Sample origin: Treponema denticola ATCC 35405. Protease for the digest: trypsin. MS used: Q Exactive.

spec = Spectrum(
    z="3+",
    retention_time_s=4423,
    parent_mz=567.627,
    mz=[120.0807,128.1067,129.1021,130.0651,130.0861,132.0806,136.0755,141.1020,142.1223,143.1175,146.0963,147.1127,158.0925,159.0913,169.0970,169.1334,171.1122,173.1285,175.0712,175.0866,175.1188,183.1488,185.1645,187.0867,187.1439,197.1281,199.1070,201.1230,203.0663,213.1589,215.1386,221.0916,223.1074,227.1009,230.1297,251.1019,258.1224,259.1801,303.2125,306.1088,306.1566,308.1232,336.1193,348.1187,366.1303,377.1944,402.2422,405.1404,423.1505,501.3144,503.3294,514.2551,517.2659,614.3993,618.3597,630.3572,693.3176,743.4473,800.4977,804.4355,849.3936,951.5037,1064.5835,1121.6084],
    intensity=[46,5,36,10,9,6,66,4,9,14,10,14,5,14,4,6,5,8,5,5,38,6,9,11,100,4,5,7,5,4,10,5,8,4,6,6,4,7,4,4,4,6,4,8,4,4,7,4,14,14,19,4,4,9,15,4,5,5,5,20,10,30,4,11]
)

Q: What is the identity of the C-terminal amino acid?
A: Arginine [R].

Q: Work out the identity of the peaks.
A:
ion	m/z
y(1) +R	175.1188
y(2) +K	303.2125
y(4) +TV	503.3294
y(5) +D	618.3597
y(6) +W	804.4355
y(7) +F	951.5037
y(8) +I	1064.5835
y(9) +G	1121.6084
b(2) +TI	215.1386
y(1)-NH3	158.0925
b(2)-H2O	197.1281
a(2)	187.1439
GI-CO internal	143.1175
GI internal	171.1122
TV-CO internal	173.1285
DS-CO internal	175.0712
TV internal	201.1230
DS internal	203.0663
YG internal	221.0916
SY-CO internal	223.1074
SY internal	251.1019
SYG internal	308.1232
DSY-H2O internal	348.1187
DSY internal	366.1303
DSYG internal	423.1505
imm. F	120.0807
imm. Y	136.0755
imm. W	159.0913

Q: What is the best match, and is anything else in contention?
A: TIDSYGIFWDTVKR
Reliability: 0.99

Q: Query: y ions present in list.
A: y1, y2, y4, y5, y6, y7, y8 and y9.